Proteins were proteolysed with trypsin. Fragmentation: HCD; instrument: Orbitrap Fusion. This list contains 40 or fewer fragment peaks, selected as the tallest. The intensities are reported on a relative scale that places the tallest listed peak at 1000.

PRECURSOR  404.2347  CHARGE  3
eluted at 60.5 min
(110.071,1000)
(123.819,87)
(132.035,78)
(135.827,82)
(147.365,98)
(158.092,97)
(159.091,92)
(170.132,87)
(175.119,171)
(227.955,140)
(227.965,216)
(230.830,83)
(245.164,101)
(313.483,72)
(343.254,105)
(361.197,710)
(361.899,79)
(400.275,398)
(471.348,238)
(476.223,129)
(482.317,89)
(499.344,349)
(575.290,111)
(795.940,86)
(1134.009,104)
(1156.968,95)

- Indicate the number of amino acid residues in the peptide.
  8 residues.

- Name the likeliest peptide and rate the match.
  [TMT6plex]-IGVHVDWR (0.99)

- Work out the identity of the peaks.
  - imm H, 110.07
- y2, 361.20
- b2, 400.28
- b3, 499.34
- a3, 471.35
- y1, 175.12
- y3, 476.22
- y4, 575.29
- b1, 343.25
- y1-NH3, 158.09
- imm W, 159.09